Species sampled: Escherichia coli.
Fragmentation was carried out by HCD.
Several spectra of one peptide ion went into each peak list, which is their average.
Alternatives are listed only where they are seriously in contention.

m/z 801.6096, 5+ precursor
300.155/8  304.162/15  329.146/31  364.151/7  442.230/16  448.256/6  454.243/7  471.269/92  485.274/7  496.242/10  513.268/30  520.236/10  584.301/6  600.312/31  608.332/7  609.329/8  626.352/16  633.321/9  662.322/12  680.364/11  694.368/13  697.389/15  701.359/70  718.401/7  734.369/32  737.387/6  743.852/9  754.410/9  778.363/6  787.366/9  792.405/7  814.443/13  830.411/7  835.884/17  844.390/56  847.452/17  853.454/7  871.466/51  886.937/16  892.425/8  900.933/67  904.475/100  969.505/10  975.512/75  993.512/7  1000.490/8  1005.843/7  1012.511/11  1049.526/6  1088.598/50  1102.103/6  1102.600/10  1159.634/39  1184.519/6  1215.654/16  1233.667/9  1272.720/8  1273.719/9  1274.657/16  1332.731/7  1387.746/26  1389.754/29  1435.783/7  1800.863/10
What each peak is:
454.24,y4-NH3
471.27,y4
496.24,b12^3
600.31,y5
662.32,b11^2
701.36,y6
718.40,y14^2
743.85,b12^2
778.36,b13-H2O^2
787.37,b13^2
814.44,y7
835.88,b14-H2O^2
853.45,y8-H2O
871.47,y8
892.43,b15-H2O^2
1102.10,y21^2
1102.60,y21^2 isotope
1435.78,y14
Leading candidate: LFNNKPDEHLDYSN[Deamidated]IPTVVFSHPPIGTVGLTEPQAR [probable]
Share of listed intensity explained: 30%
Bonds covered: 10 of 35
Species: Escherichia coli
Order not fixed by the main ion series: L1-D11, N14-I15, P16-H22, P23-V28, P33-R36